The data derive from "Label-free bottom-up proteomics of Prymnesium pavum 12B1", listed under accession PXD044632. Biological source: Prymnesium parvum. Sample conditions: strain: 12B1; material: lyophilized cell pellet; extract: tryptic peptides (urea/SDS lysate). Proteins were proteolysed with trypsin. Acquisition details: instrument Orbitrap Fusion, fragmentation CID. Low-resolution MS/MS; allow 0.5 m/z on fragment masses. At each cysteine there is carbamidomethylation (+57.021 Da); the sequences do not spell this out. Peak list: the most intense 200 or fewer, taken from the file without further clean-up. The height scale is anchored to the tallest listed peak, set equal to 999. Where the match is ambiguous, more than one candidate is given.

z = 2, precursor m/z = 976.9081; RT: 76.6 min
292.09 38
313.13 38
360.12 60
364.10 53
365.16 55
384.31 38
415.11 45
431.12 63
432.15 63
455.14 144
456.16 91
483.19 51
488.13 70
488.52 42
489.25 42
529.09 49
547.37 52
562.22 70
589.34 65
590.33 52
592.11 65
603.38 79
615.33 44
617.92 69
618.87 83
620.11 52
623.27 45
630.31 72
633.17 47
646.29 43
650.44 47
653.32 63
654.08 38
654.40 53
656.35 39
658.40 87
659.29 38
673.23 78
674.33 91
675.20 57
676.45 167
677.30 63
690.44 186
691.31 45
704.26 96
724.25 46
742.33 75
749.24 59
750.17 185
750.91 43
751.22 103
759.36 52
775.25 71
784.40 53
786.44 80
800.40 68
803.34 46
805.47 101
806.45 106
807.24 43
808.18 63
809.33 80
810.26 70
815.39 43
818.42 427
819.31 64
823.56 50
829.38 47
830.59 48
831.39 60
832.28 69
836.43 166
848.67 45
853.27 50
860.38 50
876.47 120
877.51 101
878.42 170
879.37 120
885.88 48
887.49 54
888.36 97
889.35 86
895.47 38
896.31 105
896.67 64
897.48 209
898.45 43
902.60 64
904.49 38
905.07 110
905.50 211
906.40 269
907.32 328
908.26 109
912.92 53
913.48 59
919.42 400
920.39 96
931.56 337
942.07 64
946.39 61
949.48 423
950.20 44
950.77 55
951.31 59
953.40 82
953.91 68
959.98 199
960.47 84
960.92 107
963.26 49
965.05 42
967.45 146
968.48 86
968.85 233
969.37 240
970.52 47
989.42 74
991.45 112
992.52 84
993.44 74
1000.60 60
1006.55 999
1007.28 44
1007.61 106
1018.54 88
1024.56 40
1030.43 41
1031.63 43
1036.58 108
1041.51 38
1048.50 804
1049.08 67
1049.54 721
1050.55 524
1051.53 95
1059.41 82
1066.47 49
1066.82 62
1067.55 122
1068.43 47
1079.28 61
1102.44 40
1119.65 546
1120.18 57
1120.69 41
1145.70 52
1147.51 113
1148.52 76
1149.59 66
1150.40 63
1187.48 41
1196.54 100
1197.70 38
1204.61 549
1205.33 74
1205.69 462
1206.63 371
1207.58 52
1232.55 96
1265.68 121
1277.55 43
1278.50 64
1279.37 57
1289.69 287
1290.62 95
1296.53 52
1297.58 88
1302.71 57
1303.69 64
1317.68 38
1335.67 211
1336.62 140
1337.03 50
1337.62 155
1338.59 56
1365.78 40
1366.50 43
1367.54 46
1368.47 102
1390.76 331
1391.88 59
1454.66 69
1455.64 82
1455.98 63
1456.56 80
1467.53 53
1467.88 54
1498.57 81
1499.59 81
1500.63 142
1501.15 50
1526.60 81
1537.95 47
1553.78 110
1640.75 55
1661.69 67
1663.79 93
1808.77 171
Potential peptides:
- MCYYMGVGDAESGTAGGVK	99%
Modified residues: only the fixed ones | Chemical formula: C81H125N21O29S3 | Monoisotopic mass: 1951.8114 Da | Matched intensity: 18% | Taxon: Prymnesium parvum | Measured neutral mass: 1951.802 Da
Peak annotations: 1048.50 y12, 1204.61 y14, 1335.67 y15, 905.50 b7, 750.17 y16^2, 676.45 y8, 455.14 b3, 1336.62 y15+i, 876.47 y10, 1147.51 y13, 991.45 y11, 806.45 b6, 805.47 y9, 658.40 y8-18, 992.52 y11+i, 1059.41 b9-18, 1499.59 y16+i, 1498.57 y16, 1661.69 y17, 589.34 y7, 677.30 y8+i, 360.12 y4, 749.24 b5, 887.49 b7-18, 1277.55 b11, 292.09 b2, 1317.68 y15-18